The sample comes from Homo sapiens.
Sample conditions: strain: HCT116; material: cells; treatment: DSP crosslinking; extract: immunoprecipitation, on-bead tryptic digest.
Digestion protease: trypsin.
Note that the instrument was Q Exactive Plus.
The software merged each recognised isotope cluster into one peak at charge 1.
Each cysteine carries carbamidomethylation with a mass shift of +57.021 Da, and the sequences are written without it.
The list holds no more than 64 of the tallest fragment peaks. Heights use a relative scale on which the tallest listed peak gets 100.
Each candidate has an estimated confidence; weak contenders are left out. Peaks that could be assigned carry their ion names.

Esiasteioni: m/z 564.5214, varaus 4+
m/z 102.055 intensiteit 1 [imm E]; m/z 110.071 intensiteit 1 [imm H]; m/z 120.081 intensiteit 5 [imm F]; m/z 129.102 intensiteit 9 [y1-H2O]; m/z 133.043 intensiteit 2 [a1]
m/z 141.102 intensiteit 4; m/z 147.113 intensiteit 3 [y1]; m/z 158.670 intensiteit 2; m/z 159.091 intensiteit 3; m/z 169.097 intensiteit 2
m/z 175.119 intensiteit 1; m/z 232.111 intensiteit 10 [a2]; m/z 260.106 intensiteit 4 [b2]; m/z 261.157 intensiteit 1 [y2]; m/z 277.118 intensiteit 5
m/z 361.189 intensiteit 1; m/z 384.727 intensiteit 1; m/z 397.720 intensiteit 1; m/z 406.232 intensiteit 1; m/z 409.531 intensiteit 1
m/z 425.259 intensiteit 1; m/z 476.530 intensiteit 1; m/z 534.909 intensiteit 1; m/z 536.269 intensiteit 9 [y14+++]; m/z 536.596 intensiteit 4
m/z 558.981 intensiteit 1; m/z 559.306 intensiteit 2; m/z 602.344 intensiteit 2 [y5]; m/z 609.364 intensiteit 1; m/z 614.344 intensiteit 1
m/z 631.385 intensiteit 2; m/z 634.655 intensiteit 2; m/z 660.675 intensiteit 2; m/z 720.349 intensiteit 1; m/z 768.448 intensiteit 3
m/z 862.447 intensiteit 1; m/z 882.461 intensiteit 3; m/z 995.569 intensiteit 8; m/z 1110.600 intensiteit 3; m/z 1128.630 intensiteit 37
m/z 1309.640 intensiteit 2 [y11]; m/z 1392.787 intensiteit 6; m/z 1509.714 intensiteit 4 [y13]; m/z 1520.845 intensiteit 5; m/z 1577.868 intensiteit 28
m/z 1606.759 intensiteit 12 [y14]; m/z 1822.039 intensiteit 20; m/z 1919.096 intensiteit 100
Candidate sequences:
* CVFELPAEN(deam)DKPHDVEINK (favoured)
Precursor neutral mass: 2254.056 Da